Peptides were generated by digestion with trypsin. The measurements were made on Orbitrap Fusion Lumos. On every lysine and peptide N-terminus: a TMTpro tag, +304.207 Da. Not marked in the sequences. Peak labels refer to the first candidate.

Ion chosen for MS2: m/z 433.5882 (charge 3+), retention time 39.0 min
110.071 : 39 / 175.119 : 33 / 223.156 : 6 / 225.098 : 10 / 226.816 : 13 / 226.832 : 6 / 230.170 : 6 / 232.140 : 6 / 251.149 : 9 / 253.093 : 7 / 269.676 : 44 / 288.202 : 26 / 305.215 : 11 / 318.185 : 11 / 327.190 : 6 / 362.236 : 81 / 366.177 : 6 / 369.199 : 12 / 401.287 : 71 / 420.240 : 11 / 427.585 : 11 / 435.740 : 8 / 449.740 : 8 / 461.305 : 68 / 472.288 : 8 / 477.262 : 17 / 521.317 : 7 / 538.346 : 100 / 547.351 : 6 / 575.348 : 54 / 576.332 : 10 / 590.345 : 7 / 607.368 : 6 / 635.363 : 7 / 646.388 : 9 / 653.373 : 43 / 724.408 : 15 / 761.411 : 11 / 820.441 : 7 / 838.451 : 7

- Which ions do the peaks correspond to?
  y1: 175.12
y2: 288.20
y3: 401.29
y4: 538.35
y4^2: 269.68
y5: 653.37
y5^2: 327.19
y6: 724.41
y7: 838.45
b1: 362.24
b2: 461.31
b3: 575.35
b4: 646.39
b5: 761.41
b6^2: 449.74
y4-NH3: 521.32
a3: 547.35
parent-H2O^3: 427.59
internal HI-CO: 223.16
internal N(+0.98)H-CO: 225.10
internal HI: 251.15
internal N(+0.98)H: 253.09
internal N(+0.98)HI: 366.18
immonium H: 110.07
whole tag: 305.22

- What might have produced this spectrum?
  GVNAN(+0.98)HIIR [0.99]